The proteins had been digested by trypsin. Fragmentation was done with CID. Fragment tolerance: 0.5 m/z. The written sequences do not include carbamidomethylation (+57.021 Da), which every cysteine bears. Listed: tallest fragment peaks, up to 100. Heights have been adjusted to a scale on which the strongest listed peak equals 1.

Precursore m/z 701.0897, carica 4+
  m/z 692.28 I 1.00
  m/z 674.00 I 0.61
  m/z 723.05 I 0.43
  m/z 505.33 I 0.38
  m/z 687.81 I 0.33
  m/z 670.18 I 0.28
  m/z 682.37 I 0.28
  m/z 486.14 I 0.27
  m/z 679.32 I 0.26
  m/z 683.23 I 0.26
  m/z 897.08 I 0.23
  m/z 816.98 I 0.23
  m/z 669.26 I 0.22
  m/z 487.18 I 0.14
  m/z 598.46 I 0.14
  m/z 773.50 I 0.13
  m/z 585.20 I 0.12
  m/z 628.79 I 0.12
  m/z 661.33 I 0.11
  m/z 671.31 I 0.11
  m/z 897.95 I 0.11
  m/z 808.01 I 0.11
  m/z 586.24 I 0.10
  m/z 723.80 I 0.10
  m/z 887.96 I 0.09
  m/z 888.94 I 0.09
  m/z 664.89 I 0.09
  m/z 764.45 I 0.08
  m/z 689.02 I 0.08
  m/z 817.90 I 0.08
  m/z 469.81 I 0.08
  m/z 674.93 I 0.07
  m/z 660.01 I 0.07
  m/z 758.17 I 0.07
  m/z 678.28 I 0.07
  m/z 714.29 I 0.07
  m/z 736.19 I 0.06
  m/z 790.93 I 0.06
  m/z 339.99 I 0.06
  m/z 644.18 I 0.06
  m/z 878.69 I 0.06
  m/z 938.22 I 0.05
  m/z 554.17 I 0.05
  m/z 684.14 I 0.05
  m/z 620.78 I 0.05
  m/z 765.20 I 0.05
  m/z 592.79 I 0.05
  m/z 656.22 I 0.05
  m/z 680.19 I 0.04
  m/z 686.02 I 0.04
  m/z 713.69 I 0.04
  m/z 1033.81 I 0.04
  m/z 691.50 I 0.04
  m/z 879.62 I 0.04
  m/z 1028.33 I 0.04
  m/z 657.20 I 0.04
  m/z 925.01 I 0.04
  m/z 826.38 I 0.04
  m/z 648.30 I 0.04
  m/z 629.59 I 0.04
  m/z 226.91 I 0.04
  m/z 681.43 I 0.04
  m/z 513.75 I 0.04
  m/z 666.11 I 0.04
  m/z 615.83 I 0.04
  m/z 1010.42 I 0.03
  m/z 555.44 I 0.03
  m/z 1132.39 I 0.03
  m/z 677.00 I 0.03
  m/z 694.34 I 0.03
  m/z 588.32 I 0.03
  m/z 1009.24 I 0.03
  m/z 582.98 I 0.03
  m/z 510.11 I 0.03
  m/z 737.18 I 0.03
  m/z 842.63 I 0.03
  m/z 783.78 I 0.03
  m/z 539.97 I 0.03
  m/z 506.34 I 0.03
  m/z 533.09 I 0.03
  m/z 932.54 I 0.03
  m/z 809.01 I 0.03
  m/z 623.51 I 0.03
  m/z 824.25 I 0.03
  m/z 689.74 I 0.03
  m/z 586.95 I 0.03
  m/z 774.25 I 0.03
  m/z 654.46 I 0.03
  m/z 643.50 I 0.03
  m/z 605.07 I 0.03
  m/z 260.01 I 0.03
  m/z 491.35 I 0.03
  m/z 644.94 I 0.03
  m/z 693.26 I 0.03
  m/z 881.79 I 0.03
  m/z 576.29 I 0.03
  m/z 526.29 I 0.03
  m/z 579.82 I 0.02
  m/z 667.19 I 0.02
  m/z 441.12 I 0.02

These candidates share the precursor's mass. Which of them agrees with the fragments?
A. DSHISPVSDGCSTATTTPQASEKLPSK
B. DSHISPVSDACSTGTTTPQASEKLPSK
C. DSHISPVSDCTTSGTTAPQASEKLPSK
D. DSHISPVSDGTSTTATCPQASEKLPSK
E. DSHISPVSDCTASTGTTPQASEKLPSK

B, which is DSHISPVSDACSTGTTTPQASEKLPSK. For the b and y ions, the match counts are 17 for A, 26 for B, 17 for C, 14 for D and 17 for E.

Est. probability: 0.99
Peak labels: 723.05 (y14^2); 773.50 (y15^2); 816.98 (y16^2); 897.08 (y17^2); 598.46 (y17^3); 339.99 (b3); 505.33 (b10^2); 585.20 (b11^2); 628.79 (b12^2); 679.32 (b13^2); 764.45 (y15-18^2); 808.01 (y16-18^2); 887.96 (y17-18^2)